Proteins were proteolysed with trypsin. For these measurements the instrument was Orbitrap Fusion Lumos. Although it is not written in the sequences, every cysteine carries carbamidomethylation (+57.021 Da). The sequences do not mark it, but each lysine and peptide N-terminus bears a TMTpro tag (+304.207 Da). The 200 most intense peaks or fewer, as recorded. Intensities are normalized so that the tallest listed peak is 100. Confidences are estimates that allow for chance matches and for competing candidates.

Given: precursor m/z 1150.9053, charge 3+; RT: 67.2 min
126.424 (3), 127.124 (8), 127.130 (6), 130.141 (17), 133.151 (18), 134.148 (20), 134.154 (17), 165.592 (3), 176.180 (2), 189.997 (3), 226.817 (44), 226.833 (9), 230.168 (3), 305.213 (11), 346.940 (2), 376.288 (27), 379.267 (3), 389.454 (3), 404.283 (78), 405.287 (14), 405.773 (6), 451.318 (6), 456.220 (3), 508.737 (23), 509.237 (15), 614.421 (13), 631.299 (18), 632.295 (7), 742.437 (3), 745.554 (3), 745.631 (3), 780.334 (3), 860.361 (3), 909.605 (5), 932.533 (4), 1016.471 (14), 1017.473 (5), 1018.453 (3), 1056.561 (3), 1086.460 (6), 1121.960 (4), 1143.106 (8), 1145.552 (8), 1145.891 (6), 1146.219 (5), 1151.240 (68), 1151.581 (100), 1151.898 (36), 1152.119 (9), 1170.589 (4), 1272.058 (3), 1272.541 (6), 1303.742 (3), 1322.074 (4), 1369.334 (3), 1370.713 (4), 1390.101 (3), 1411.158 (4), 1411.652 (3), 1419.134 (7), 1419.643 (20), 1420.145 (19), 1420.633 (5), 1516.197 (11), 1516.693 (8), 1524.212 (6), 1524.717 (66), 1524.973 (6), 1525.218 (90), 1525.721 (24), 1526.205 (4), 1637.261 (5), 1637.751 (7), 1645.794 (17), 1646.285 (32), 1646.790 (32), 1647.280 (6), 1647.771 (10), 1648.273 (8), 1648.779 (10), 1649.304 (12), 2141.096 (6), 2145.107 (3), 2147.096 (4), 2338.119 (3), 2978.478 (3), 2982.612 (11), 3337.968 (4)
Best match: VPLPVVAQTAPEQQEENNADNRDNGGMPR [0.60]; else something else [0.40]
Observed mass: 3449.694 Da
Ion assignments: 404.283 b1 | 376.288 a1 | 508.737 y9++ | 1419.643 y26++ iso1 | 134.148 reporter | 1420.145 y26++ iso2 | 631.299 y6 | 133.151 reporter | 134.154 reporter | 130.141 reporter | 509.237 y9++ iso1 | 1016.471 y9 | 405.287 b1 iso1 | 614.421 b3 | 305.213 intact tag | 127.124 reporter | 1419.134 y26++ | 1524.212 y28++ | 127.130 reporter | 1017.473 y9 iso1 | 909.605 b6 | 780.334 y14++